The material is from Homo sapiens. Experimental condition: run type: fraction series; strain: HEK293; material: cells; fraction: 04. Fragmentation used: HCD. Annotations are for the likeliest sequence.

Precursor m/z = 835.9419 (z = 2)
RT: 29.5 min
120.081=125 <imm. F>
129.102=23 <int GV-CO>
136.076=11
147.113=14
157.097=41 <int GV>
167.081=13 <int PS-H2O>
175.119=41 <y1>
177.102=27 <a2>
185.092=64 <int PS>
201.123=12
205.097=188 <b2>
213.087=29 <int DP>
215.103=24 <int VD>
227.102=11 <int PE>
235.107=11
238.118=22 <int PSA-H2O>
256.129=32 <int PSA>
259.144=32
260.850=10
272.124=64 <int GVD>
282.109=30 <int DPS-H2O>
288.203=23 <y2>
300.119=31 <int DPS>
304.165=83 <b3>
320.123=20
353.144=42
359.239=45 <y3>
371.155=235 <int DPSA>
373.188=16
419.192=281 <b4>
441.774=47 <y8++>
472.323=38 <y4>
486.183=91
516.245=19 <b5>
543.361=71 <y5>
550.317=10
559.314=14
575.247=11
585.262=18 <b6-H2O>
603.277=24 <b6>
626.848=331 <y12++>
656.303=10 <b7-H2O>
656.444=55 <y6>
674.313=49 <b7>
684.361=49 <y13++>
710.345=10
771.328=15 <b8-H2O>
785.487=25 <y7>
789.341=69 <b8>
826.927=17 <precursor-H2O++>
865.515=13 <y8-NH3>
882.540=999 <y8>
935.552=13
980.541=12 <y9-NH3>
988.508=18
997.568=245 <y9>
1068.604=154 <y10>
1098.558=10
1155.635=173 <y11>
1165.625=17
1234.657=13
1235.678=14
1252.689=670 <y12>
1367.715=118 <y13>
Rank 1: FGVDPSADPELALALR
Assignment confidence: 0.99
Calculated monoisotopic mass: 1669.8675 Da; Bond coverage: 14 of 15; Protein match: 26S proteasome non-ATPase regulatory subunit 4 (PSMD4, P55036); Organism: Homo sapiens